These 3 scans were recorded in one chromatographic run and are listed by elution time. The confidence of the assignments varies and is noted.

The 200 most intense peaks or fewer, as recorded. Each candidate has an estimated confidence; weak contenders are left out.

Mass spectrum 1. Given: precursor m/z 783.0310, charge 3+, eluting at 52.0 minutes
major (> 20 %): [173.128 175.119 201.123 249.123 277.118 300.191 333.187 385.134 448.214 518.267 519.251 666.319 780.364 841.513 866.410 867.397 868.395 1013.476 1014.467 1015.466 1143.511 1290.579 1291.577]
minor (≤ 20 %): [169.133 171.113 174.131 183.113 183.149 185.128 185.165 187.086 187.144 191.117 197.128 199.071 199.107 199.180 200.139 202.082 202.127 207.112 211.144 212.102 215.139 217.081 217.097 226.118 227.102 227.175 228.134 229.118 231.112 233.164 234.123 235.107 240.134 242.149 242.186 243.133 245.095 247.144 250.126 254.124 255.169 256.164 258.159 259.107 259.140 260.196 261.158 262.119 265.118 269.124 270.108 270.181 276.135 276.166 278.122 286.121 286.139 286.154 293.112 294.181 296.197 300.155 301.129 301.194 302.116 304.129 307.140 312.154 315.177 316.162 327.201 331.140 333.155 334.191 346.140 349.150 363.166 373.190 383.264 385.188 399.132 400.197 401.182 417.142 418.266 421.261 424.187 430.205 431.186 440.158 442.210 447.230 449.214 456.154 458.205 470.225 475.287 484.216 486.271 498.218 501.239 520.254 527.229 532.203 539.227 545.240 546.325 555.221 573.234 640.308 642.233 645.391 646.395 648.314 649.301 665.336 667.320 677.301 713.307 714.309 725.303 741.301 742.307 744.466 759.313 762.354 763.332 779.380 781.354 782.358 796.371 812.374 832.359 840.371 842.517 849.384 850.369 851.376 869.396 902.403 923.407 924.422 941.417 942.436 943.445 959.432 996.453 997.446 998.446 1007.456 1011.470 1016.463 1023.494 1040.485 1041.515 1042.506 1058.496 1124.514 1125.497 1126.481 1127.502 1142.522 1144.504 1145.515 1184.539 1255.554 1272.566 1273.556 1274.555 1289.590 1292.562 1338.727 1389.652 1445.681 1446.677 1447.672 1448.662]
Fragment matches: 175.12 is y1, 276.17 is y2, 333.19 is y3, 448.21 is y4, 519.25 is y5, 666.32 is y6, 780.36 is y7, 867.40 is y8, 1014.47 is y9, 1143.51 is y10, 1290.58 is y11, 1389.65 is y12, 1446.68 is y13, 201.12 is b2, 300.19 is b3, 486.27 is b4, 258.16 is y2-H2O, 259.14 is y2-NH3, 315.18 is y3-H2O, 316.16 is y3-NH3, 430.21 is y4-H2O, 431.19 is y4-NH3, 501.24 is y5-H2O, 648.31 is y6-H2O, 649.30 is y6-NH3, 762.35 is y7-H2O, 763.33 is y7-NH3, 849.38 is y8-H2O, 850.37 is y8-NH3, 996.45 is y9-H2O, 997.45 is y9-NH3, 1125.50 is y10-H2O, 1126.48 is y10-NH3, 1272.57 is y11-H2O, 1273.56 is y11-NH3, 183.11 is b2-H2O, 640.31 is b6-NH3, 941.42 is b9-NH3, 1040.49 is b10-NH3, 173.13 is a2, 202.08 is int. SN, 207.11 is int. FS-CO, 217.10 is int. FS-H2O, 234.12 is int. NF-CO, 235.11 is int. FS, 245.10 is int. PM(ox), 247.14 is int. VF, 249.12 is int. FE-CO, 259.11 is int. FE-H2O, 262.12 is int. NF, 269.12 is int. NGP, 277.12 is int. FE, 286.15 is int. VW, 301.13 is int. WN, 302.12 is int. GPM(ox), 331.14 is int. FSN-H2O, 333.16 is int. NFA, 349.15 is int. FSN, 400.20 is int. VWN, 401.18 is int. PM(ox)GV, 424.19 is int. FEF, 174.13 is a2 iso1, 202.13 is b2 iso1, 250.13 is int. FE-CO iso1, 278.12 is int. FE iso1, 301.19 is b3 iso1, 334.19 is y3 iso1, 449.21 is y4 iso1, 520.25 is y5 iso1, 667.32 is y6 iso1, 851.38 is y8-NH3 iso1, 868.40 is y8 iso1, 869.40 is y8 iso2, 998.45 is y9-NH3 iso1, 1015.47 is y9 iso1, 1016.46 is y9 iso2, 1144.50 is y10 iso1, 1145.52 is y10 iso2, 1274.56 is y11-NH3 iso1, 1291.58 is y11 iso1, 1447.67 is y13 iso1
Call: TVVWNGPM(ox)GVFEFSNFAN(deam)GTR
Confidence: 0.80
Could also be: TVVWNGPM(ox)GVFEFSN(deam)FANGTR (confidence 0.05); none of these (confidence 0.15)

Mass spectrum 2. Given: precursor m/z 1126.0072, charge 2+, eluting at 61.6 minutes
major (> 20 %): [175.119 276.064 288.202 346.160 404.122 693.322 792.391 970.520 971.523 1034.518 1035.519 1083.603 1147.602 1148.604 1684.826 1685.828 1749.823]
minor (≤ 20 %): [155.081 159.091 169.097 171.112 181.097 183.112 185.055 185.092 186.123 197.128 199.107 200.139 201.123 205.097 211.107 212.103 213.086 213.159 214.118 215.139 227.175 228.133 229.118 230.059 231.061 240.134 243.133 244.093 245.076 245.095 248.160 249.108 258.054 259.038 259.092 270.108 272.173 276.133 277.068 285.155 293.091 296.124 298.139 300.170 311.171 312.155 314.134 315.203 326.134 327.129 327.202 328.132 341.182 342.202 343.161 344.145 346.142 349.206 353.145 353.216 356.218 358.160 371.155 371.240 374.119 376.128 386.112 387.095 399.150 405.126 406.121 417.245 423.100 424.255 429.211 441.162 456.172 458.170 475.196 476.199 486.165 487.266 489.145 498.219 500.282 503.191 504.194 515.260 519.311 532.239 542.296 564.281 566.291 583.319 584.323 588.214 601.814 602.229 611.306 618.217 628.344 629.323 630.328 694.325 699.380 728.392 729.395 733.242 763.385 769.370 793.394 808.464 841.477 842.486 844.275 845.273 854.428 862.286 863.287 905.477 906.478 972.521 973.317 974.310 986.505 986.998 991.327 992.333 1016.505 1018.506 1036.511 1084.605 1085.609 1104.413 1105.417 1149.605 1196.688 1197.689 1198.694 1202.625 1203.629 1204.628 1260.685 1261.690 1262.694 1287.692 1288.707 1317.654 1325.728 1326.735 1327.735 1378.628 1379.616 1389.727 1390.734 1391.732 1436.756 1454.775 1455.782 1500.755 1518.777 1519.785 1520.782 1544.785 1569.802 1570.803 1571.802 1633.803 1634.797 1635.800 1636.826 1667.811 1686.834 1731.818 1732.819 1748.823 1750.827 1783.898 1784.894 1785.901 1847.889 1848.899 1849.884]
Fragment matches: 175.12 is y1, 417.25 is y3, 564.28 is y4, 693.32 is y5, 792.39 is y6, 905.48 is y7, 1034.52 is y8, 1147.60 is y9, 1260.69 is y10, 1389.73 is y11, 1518.78 is y12, 1633.80 is y13, 1748.82 is y14, 1847.89 is y15, 276.06 is b2, 404.12 is b3, 503.19 is b4, 618.22 is b5, 733.24 is b6, 862.29 is b7, 991.33 is b8, 1104.41 is b9, 500.28 is y4-CH4SO, 629.32 is y5-CH4SO, 728.39 is y6-CH4SO, 841.48 is y7-CH4SO, 970.52 is y8-CH4SO, 1016.51 is y8-H2O, 1083.60 is y9-CH4SO, 1196.69 is y10-CH4SO, 1325.73 is y11-CH4SO, 1454.78 is y12-CH4SO, 1500.76 is y12-H2O, 1569.80 is y13-CH4SO, 1684.83 is y14-CH4SO, 1783.90 is y15-CH4SO, 258.05 is b2-H2O, 386.11 is b3-H2O, 387.10 is b3-NH3, 486.17 is b4-NH3, 844.28 is b7-H2O, 973.32 is b8-H2O, 376.13 is a3, 475.20 is a4, 342.20 is int. ELV, 343.16 is int. DQV, 356.22 is int. ELI, 374.12 is int. DEE, 489.15 is int. DDEE, 277.07 is b2 iso1, 405.13 is b3 iso1, 476.20 is a4 iso1, 504.19 is b4 iso1, 630.33 is y5-CH4SO iso1, 694.33 is y5 iso1, 729.40 is y6-CH4SO iso1, 793.39 is y6 iso1, 842.49 is y7-CH4SO iso1, 845.27 is b7-H2O iso1, 863.29 is b7 iso1, 906.48 is y7 iso1, 971.52 is y8-CH4SO iso1, 972.52 is y8-CH4SO iso2, 992.33 is b8 iso1, 1035.52 is y8 iso1, 1084.61 is y9-CH4SO iso1, 1085.61 is y9-CH4SO iso2, 1105.42 is b9 iso1, 1148.60 is y9 iso1, 1149.61 is y9 iso2, 1197.69 is y10-CH4SO iso1, 1198.69 is y10-CH4SO iso2, 1261.69 is y10 iso1, 1262.69 is y10 iso2, 1326.74 is y11-CH4SO iso1, 1327.74 is y11-CH4SO iso2, 1390.73 is y11 iso1, 1391.73 is y11 iso2, 1455.78 is y12-CH4SO iso1, 1519.79 is y12 iso1, 1520.78 is y12 iso2, 1570.80 is y13-CH4SO iso1, 1571.80 is y13-CH4SO iso2, 1634.80 is y13 iso1, 1635.80 is y13 iso2, 1685.83 is y14-CH4SO iso1, 1686.83 is y14-CH4SO iso2, 1749.82 is y14 iso1, 1750.83 is y14 iso2, 1784.89 is y15-CH4SO iso1, 1785.90 is y15-CH4SO iso2, 1848.90 is y15 iso1
Call: C(cam)DQVDDEELIELVEM(ox)E(me)VR
Confidence: 0.65
Could also be: none of these (confidence 0.35)

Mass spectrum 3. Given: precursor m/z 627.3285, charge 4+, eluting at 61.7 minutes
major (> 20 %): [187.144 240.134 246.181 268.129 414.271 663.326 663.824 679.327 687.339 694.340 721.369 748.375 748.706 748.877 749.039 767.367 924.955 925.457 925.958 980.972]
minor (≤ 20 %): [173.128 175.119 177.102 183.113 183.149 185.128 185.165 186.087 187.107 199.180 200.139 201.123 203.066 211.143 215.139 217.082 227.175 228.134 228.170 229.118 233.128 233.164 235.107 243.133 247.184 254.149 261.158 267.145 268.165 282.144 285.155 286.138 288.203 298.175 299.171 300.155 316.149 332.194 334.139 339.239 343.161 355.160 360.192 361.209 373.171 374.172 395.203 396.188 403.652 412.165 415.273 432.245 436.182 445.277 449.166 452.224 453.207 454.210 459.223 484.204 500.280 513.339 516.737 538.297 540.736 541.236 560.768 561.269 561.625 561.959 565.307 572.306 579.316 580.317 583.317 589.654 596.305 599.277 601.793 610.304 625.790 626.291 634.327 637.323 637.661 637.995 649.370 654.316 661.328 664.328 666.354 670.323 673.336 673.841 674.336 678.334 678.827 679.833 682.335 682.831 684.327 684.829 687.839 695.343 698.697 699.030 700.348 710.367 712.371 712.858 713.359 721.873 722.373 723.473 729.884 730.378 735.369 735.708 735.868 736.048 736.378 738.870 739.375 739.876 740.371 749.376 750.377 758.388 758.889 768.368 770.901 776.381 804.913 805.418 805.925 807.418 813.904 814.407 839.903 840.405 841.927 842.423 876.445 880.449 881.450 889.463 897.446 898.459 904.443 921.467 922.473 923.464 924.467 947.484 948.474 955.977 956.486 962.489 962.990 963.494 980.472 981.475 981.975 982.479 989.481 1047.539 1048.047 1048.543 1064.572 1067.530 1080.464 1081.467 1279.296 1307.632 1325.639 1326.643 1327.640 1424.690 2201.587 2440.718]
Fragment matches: no assignments
Call: unassigned

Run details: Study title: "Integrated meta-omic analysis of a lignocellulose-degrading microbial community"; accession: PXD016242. Conditions of this sample: organism: SEM1b microbial consortium (Ruminiclostridium thermocellum, Coprothermobacter proteolyticus, Methanothermobacter thermautotrophicus and others); material: cells from culture; medium: spruce cellulose medium; time: 18 h. Protease used: trypsin. Fragmentation: HCD; instrument: Q Exactive.